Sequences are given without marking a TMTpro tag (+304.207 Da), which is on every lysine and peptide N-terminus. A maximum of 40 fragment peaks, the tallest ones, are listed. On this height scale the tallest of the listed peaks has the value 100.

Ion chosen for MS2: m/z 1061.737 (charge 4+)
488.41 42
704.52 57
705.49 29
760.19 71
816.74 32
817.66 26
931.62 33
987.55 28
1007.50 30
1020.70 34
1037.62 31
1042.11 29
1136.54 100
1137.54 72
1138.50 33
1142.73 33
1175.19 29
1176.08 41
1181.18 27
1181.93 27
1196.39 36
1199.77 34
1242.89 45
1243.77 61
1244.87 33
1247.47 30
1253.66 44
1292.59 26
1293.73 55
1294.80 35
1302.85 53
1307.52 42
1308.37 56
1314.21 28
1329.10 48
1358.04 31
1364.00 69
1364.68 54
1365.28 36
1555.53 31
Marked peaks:
- 488.41: y_4
- 704.52: y_6
- 931.62: y_8
- 1292.59: y_11
- 1242.89: y_21(2+)
- 1307.52: y_22(2+)
- 1364.00: y_23(2+)
- 1007.50: b_7
- 1136.54: b_8
- 1196.39: b_19(2+)
- 1243.77: b_20-18(2+)
- 705.49: y_6 iso1
- 1137.54: b_8 iso1
Putative peptide: DNGPDGM(+15.99)EPEGVIESNWNEIVDSFDDMNLSESLLR
Probability correct: 85%
Other contenders: something unlisted - 15%
Calculated mass: 4242.9170 Da | Cleavages seen: 10 of 34 | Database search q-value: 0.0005 | From protein: Eukaryotic initiation factor 4A-I (EIF4A1, P60842) | Protein positions: 11-45 | Measured neutral mass: 4242.919 Da

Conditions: The material is from Homo sapiens. Trypsin digestion with RapiGest, TMTpro 16plex labelling, C18 SPE, Accucore150 column 180 min gradient, Orbitrap Fusion Lumos, MS3 TMT with real-time search. The sample: strain: HEK293T; material: cultured cells; extract: AHA-labelled newly synthesized proteins, streptavidin enrichment. Proteolysis: trypsin. Instrument and fragmentation method: Orbitrap Fusion Lumos, CID. MS2 resolution: low (0.5 m/z tolerance).